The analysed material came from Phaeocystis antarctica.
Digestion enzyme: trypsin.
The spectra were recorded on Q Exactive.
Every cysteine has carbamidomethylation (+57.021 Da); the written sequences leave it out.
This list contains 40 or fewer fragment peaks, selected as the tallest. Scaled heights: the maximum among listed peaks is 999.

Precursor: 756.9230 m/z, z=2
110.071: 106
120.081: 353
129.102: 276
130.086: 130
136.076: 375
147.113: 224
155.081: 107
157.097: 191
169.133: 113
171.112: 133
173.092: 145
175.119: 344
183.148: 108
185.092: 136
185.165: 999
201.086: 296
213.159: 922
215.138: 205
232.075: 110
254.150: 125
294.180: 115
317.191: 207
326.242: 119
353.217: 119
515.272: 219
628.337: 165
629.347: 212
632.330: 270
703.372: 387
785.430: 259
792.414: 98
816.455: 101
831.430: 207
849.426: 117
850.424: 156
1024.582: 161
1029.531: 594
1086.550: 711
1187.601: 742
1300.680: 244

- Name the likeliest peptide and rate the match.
  VIITGPTQASVEAAR
Confidence in the match: very high

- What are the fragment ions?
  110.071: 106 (n/a)
120.081: 353 (n/a)
129.102: 276 (n/a)
130.086: 130 (n/a)
136.076: 375 (n/a)
147.113: 224 (n/a)
155.081: 107 (internal-GP)
157.097: 191 (n/a)
169.133: 113 (n/a)
171.112: 133 (n/a)
173.092: 145 (internal-EA-CO)
175.119: 344 (y1)
183.148: 108 (n/a)
185.092: 136 (n/a)
185.165: 999 (a2)
201.086: 296 (internal-EA)
213.159: 922 (b2)
215.138: 205 (internal-IT)
232.075: 110 (n/a)
254.150: 125 (n/a)
294.180: 115 (n/a)
317.191: 207 (y3)
326.242: 119 (b3)
353.217: 119 (n/a)
515.272: 219 (y10(2+))
628.337: 165 (n/a)
629.347: 212 (n/a)
632.330: 270 (y6)
703.372: 387 (y7)
785.430: 259 (n/a)
792.414: 98 (n/a)
816.455: 101 (n/a)
831.430: 207 (y8)
849.426: 117 (n/a)
850.424: 156 (n/a)
1024.582: 161 (n/a)
1029.531: 594 (y10)
1086.550: 711 (y11)
1187.601: 742 (y12)
1300.680: 244 (y13)

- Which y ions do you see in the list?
  y1, y3, y6, y7, y8, y10, y11, y12 and y13.

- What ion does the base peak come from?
  That's a2 at m/z 185.165, in other words the first 2 residues (VI), charge 1+, minus CO.